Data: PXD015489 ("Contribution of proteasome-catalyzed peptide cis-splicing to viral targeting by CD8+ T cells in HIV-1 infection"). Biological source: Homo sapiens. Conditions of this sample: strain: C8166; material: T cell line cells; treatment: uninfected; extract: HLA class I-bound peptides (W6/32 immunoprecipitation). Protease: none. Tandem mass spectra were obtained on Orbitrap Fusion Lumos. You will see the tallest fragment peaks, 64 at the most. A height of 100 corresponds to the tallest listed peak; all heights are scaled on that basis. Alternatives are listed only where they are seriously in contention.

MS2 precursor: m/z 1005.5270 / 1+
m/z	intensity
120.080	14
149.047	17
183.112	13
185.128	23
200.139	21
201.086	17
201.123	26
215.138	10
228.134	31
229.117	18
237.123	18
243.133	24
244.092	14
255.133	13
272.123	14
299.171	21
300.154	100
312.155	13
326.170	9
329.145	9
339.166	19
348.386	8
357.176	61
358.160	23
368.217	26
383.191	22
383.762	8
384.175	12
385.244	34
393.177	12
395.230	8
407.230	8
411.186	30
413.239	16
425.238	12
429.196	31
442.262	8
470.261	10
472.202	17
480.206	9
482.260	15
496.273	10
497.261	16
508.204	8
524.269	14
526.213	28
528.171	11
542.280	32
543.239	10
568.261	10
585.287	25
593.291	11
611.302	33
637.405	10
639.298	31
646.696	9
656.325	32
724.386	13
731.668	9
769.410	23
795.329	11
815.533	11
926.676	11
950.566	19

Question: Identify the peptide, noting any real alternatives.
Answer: LADLENLAF 99%

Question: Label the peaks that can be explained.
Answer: y2 237.123, y5 593.291, b2 185.128, b3 300.154, b4 413.239, b5 542.280, b6 656.325, b7 769.410, b4-H2O 395.230, b5-H2O 524.269, b6-NH3 639.298, a4 385.244, int(NLA) 299.171, int(LEN-H2O) 339.166, int(LEN) 357.176, int(DLE) 358.160, int(ADLE) 429.196, int(LENL) 470.261, int(DLEN) 472.202, immonium F 120.080

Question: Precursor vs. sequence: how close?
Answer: That is an error of +1.9 ppm, since the calculated m/z is 1005.5251.